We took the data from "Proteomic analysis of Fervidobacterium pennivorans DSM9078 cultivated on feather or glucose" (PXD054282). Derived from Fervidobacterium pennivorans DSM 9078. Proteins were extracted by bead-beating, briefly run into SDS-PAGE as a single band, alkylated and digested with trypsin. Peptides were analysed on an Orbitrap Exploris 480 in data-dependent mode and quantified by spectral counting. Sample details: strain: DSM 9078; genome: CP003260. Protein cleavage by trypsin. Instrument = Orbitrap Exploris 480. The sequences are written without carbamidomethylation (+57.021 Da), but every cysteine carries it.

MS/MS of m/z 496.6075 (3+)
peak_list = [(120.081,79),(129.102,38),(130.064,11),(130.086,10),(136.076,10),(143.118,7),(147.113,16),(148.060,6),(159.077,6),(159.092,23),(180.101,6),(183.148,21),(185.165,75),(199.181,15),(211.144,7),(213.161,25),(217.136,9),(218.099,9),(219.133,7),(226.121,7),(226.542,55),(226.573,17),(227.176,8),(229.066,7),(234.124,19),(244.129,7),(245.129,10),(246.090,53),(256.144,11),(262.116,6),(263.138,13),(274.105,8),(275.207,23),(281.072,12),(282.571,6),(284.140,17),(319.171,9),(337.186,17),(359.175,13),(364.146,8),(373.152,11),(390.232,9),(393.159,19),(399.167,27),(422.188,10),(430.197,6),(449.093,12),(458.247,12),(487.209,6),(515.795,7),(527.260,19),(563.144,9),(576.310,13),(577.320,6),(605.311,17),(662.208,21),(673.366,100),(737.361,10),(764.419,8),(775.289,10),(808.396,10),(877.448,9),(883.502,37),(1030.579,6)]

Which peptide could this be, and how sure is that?
VIMNFPIPWDKK
Chance of being right: 0.99

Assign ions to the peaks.
120.08 Imm-F, 129.10 y1-H2O, 130.09 y1-NH3, 147.11 y1, 159.09 Imm-W, 183.15 internal PI-CO, 185.17 a2, 211.14 internal PI, 213.16 b2, 234.12 internal NF-CO, 244.13 internal DK, 245.13 internal FP, 246.09 internal MN, 256.14 internal PW-CO, 262.12 internal NF, 275.21 y2, 284.14 internal PW, 337.19 y5++, 359.18 internal IMN, 390.23 y3, 393.16 internal MNF, 399.17 internal PWD, 458.25 b4, 515.80 y8++, 527.26 internal PWDK, 576.31 y4, 577.32 a5, 605.31 b5, 673.37 y5, 883.50 y7, 1030.58 y8